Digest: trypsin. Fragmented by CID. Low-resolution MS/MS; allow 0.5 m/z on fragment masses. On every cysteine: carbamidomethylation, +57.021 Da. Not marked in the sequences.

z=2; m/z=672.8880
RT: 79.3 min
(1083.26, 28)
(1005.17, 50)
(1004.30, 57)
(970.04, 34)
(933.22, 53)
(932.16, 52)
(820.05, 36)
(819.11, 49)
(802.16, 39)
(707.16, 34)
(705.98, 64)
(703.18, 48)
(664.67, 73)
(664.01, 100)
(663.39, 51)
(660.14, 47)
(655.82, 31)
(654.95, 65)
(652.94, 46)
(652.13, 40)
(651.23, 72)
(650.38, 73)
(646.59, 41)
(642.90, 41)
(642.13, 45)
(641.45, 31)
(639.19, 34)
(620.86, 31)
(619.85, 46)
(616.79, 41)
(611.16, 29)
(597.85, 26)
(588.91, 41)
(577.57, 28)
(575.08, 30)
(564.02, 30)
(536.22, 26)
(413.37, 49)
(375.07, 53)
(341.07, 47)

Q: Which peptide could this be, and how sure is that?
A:
1. NLIAMVQTVISR (prob. 99%)

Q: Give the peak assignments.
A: 341.07 is b3, 375.07 is y3, 575.08 is y5, 642.13 is b6, 664.01 is prec-H2O++, 703.18 is y6, 802.16 is y7, 933.22 is y8, 1004.30 is y9, 1083.26 is b10

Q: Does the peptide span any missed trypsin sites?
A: No.

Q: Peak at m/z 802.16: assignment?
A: m/z 802.16 is identified as y7, representing the last 7 residues (VQTVISR), charge 1+.